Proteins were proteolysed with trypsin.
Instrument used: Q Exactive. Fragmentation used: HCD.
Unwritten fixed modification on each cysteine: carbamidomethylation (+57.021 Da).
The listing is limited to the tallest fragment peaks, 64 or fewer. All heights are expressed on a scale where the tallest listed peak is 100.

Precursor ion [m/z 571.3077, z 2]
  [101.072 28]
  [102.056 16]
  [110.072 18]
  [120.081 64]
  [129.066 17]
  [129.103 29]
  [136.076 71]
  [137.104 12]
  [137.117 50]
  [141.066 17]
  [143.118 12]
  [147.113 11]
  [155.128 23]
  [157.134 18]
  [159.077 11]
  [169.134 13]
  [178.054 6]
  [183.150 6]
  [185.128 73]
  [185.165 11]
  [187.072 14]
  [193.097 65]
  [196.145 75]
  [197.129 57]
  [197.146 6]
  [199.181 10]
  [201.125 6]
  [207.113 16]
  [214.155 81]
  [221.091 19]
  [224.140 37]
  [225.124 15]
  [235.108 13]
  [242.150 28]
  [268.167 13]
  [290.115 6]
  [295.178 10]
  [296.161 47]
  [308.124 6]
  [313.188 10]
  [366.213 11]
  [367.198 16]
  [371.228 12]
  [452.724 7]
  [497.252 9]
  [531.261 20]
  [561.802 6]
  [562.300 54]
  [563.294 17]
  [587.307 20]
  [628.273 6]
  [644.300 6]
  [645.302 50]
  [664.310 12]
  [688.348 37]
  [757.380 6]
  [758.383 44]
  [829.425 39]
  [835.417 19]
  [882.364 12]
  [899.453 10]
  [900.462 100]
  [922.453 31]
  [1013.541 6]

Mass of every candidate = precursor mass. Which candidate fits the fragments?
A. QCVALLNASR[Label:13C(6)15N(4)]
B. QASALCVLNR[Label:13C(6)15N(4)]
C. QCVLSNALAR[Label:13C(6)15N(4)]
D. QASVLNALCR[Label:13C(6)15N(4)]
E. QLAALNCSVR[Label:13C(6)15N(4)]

E, namely QLAALNCSVR[Label:13C(6)15N(4)]. Matches among the b and y ions: 2 for A, 2 for B, 2 for C, 2 for D and 10 for E.

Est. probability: 99%
Labelled peaks: 900.462 -> y8, 214.155 -> a2, 185.128 -> y1, 562.300 -> p-H2O(2+), 645.302 -> y5, 296.161 -> b3-NH3, 758.383 -> y6, 829.425 -> y7, 224.140 -> b2-H2O, 242.150 -> b2, 101.072 -> a1, 531.261 -> y4, 367.198 -> b4-NH3, 225.124 -> b2-NH3, 371.228 -> y3, 366.213 -> b4-H2O, 295.178 -> b3-H2O, 313.188 -> b3, 1013.541 -> y9, 628.273 -> y5-NH3